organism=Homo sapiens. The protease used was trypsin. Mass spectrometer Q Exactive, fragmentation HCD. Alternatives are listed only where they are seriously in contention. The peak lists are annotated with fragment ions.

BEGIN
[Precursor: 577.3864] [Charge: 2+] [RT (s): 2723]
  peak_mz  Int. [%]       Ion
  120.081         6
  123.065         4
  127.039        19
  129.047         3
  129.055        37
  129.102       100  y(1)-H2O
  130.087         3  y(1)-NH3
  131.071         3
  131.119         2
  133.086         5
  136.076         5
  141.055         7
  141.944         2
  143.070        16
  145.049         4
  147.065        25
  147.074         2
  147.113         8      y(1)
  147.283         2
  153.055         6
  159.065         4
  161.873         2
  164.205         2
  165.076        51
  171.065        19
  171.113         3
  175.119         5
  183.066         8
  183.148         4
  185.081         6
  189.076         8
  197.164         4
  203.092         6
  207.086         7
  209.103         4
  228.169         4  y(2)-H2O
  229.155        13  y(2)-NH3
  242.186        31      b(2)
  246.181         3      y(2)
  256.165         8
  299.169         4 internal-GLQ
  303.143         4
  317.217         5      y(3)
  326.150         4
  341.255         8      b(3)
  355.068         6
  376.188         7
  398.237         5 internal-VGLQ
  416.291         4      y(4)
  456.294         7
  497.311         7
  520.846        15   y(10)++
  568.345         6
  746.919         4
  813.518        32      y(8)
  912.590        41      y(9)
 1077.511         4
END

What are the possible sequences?
LKVGLQVVAVK 99%

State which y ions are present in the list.
y1, y2, y3, y4, y8, y9 and y10.